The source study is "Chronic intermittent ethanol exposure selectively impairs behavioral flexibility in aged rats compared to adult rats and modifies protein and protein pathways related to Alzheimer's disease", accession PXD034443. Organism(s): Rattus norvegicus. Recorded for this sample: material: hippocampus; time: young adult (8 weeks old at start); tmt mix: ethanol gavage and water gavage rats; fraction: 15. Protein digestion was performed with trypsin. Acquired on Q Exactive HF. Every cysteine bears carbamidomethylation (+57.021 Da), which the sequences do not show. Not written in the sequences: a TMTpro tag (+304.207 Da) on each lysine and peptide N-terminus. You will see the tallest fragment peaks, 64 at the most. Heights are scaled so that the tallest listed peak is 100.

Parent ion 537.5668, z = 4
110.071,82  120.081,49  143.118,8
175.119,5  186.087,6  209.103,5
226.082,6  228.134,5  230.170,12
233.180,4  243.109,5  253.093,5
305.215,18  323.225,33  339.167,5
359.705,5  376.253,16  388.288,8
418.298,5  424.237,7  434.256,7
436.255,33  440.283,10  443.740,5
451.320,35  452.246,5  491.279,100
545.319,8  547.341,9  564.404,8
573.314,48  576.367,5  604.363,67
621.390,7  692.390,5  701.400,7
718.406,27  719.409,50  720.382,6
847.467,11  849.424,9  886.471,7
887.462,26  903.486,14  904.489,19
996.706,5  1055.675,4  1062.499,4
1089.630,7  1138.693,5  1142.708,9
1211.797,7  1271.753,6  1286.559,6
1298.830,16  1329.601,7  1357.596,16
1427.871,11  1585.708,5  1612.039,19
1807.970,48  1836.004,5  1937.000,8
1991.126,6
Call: MHFESGSALKK [99%]
Molecular formula: C78[13C]21H162N18[15N]6O25S; Calculated mass: 2146.2390 Da; Precursor error: -0.4 ppm; Explained intensity: 33%; Bond coverage: 7 of 10; Protein's organism: Rattus norvegicus; Neutral mass: 2146.238 Da
Annotation: [(110.071, "H immonium"), (120.081, "F immonium"), (573.314, "b(2)"), (451.320, "y(1)"), (436.255, "b(1)"), (305.215, "tag ion"), (1298.830, "y(7)"), (1427.871, "y(8)"), (849.424, "b(4)"), (545.319, "a(2)"), (1211.797, "y(6)"), (720.382, "b(3)"), (692.390, "a(3)"), (996.706, "y(3)"), (1062.499, "b(7)-H2O")]